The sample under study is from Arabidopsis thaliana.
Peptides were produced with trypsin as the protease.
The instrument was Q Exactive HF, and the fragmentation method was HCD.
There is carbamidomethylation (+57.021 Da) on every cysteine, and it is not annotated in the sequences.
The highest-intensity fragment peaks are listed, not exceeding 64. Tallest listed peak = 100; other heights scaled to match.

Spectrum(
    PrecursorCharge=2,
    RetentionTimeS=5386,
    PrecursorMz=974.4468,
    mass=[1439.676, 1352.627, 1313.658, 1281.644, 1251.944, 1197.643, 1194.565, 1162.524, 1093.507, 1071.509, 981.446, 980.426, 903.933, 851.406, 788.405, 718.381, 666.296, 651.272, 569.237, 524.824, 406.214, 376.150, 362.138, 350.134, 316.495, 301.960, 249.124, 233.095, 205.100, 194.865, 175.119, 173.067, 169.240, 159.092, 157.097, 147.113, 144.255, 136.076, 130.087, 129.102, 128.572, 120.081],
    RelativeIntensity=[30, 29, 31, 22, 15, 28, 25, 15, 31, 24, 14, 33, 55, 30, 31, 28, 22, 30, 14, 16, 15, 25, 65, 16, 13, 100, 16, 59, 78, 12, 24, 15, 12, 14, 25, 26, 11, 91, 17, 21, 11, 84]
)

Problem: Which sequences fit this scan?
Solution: TMEFSGTTIESLSMEER [90%]

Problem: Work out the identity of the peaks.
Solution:
m/z 120.08: Imm-F
m/z 175.12: y1
m/z 205.10: a2
m/z 233.10: b2
m/z 362.14: b3
m/z 651.27: y5
m/z 851.41: y7
m/z 980.43: y8
m/z 1093.51: y9
m/z 1194.57: y10
m/z 1352.63: y12
m/z 1439.68: y13

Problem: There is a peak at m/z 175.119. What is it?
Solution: Peak m/z 175.119 -> y1: the last residue (R), charge 1+.